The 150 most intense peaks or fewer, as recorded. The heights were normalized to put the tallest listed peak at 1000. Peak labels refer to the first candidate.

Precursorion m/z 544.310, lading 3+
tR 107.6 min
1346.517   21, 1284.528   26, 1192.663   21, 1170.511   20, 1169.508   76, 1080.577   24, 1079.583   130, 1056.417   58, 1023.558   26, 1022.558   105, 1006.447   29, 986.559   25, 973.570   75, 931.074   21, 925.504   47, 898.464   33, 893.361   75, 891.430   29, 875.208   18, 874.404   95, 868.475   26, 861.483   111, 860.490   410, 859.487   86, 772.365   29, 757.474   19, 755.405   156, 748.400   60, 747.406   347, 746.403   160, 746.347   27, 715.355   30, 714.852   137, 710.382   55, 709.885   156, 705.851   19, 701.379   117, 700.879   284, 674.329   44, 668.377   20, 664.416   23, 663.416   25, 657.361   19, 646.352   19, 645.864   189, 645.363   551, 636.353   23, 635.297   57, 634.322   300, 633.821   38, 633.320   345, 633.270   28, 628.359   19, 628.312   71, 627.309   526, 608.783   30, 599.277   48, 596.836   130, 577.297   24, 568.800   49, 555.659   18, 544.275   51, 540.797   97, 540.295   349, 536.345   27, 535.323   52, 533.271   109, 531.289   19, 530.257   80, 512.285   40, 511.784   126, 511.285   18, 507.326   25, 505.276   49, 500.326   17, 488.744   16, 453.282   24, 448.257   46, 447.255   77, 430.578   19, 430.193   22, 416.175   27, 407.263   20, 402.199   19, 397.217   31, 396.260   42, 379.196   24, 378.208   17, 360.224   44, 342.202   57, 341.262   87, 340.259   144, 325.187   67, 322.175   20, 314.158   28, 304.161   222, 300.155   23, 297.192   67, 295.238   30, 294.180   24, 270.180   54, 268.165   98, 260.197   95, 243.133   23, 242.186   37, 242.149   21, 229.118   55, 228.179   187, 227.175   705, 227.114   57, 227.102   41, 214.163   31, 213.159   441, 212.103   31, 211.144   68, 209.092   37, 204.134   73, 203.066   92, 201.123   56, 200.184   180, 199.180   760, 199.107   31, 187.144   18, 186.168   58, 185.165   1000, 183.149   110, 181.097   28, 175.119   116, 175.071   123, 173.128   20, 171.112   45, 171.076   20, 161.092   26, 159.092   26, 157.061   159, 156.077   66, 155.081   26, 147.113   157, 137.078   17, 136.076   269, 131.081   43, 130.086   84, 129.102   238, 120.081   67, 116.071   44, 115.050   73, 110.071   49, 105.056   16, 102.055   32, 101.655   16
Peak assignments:
175.119: y1 +R
304.161: y2 +E
530.257: y4 +PE
627.309: y5 +P
314.158: y5^2+
755.405: y6 +K
378.208: y6^2+
925.504: y8 +GL
1022.558: y9 +P
511.784: y9^2+
1079.583: y10 +G
540.295: y10^2+
1192.663: y11 +L
596.836: y11^2+
645.363: y12^2+ +P
430.578: y12^3+
709.885: y13^2+ +E
213.159: b2 +LV
342.202: b3 +E
416.175: y3-NH3
531.289: y10-H2O^2+
636.353: y12-H2O^2+
700.879: y13-H2O^2+
185.165: a2
212.103: int(GPG)
268.165: int(PLG)
325.187: int(LGPG)
396.260: int(PGLK)
535.323: int(PLGPGL)
102.055: Imm-E
186.168: a2 isotope
214.163: b2 isotope
512.285: y9^2+ isotope
540.797: y10^2+ isotope
628.312: y5 isotope
645.864: y12^2+ isotope
701.379: y13-H2O^2+ isotope
710.382: y13^2+ isotope
1023.558: y9 isotope
1080.577: y10 isotope
Suggested sequence: LVEPLGPGLKPPEER
Assignment confidence: 0.99
Elemental formula: C74H123N19O22; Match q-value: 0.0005; Source protein: Trifunctional enzyme subunit alpha, mitochondrial (HADHA, P40939); Position in protein: 221-235; Precursor neutral mass: 1629.908 Da; Order not fixed by the main ion series: L1-V2, G8-L9, P12-E13

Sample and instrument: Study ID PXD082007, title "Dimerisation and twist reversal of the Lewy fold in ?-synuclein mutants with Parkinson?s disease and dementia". Source organism: Homo sapiens. Recorded for this sample: material: brain; extract: sarkosyl-insoluble fraction; clinical group: Parkinson's disease; method: label-free LC-MS/MS, Q Exactive Plus. The proteins had been digested by trypsin. The spectra were recorded with HCD fragmentation.